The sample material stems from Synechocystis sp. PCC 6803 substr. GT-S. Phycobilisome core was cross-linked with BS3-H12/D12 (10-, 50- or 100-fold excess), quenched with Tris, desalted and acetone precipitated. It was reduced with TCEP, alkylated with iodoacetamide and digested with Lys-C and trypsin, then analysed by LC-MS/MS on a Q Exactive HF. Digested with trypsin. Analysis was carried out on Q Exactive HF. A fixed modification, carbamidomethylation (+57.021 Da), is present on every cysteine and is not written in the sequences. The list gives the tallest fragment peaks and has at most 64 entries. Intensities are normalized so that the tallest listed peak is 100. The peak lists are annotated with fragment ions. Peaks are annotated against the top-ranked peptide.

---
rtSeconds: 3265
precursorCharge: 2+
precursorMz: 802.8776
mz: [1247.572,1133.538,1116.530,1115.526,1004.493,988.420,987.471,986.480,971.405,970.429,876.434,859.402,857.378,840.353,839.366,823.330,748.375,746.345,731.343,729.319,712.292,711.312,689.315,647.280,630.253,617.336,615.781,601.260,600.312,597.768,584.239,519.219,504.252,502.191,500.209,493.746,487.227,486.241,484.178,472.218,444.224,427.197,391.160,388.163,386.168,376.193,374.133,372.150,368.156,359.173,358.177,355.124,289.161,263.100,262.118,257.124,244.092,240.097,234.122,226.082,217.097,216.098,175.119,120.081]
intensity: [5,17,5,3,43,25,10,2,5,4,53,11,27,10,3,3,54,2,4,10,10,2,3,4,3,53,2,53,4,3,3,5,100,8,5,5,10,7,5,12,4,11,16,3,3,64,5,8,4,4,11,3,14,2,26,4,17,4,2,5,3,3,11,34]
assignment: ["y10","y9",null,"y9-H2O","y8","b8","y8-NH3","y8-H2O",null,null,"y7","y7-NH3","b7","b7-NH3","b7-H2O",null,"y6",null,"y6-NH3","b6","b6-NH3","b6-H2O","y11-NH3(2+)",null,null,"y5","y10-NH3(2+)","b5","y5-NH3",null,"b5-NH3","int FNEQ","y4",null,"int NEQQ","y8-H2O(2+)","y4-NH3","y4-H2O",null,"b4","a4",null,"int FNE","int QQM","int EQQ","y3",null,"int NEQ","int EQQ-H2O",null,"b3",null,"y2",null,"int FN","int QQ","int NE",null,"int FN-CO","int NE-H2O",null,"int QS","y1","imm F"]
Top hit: [-17.0265]-QVFNEQQMIQSNR [99%]
Molecular formula: C67H105N21O23S
Calculated mass: 1603.7413 Da
Organism: Synechocystis sp.
Residues whose order the peaks leave open: Q1-F3